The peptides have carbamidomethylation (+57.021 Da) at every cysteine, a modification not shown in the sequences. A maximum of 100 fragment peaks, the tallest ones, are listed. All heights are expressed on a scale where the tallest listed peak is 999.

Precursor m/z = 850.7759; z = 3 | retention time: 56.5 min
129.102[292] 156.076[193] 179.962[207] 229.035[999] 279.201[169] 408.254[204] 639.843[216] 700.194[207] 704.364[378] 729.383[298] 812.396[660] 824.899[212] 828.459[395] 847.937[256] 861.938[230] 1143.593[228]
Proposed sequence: KILRGQDHCGIESEVVAGIPRTD
Estimated confidence: uncertain, 60%
Alternative assignments: anything else (uncertain, 40%)
Marked peaks:
639.843 → b11++
704.364 → b12++
729.383 → y7
812.396 → b14++
828.459 → y8
861.938 → b15++
1143.593 → y11

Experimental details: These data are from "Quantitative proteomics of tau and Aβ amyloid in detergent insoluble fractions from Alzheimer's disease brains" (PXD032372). The sample was sourced from Homo sapiens. The sample: material: frontal cortex; clinical group: Alzheimer's disease. Peptides were produced with Lys-N as the protease. MS/MS on Orbitrap Eclipse, fragmentation by HCD.